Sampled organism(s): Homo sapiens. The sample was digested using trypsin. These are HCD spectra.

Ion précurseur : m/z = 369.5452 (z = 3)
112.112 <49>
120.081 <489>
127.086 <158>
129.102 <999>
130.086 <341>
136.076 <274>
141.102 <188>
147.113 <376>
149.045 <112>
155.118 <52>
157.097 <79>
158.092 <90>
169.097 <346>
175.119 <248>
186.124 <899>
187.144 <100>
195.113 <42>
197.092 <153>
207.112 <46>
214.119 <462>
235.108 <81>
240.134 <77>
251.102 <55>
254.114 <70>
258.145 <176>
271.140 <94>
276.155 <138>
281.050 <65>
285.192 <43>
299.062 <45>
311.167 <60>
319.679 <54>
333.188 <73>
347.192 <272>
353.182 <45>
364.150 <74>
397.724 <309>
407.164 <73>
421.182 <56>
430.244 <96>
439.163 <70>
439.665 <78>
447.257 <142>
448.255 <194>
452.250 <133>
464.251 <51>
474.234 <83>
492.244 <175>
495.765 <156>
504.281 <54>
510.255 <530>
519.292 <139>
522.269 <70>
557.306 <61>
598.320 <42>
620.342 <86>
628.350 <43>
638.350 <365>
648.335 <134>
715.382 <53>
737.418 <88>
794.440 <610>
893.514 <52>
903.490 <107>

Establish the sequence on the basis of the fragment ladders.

The precursor at m/z 369.5452, charge 3+, has a neutral mass of 1105.614 Da.

y ladder, read from the C-terminal end, beginning with water plus a proton (19.018):
y1 147.113: +128.095 = K
y2 276.155: +129.042 = E
y3 347.192: +71.037 = A
y4 510.255: +163.063 = Y
y5 638.350: +128.095 = K
y6 737.418: +99.068 = V
y7 794.440: +57.022 = G
y8 893.514: +99.074 = V
Gap between the last y ion and the whole peptide (MH+): 213.11 = perhaps G + R, or N + V (order unknown)

Putting the steps together: [213.11]VGVKYAEK. This is not a full sequence.

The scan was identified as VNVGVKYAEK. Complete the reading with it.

VN accounts for the 213.11 gap (calc. 213.111).
The peptide's calculated mass is 1105.613 Da.

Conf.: very strong
Matched peaks: y1-H2O at 129.102, y1-NH3 at 130.086, Imm-Y at 136.076, y1 at 147.113, internal VG at 157.097, a2 at 186.124, b2-NH3 at 197.092, internal YA-CO at 207.112, b2 at 214.119, internal YA at 235.108, y2-H2O at 258.145, internal NVG at 271.140, y2 at 276.155, a3 at 285.192, y5-NH3 2+ at 311.167, y5 2+ at 319.679, y3 at 347.192, b4-NH3 at 353.182, internal YAE at 364.150, y7 2+ at 397.724, y8 2+ at 447.257, internal GVKY at 448.255, b5-NH3 at 452.250, y4-H2O at 492.244, y9-NH3 2+ at 495.765, y9 2+ at 504.281, y4 at 510.255, y5-H2O at 620.342, y5 at 638.350, y6 at 737.418, y7 at 794.440, y8 at 893.514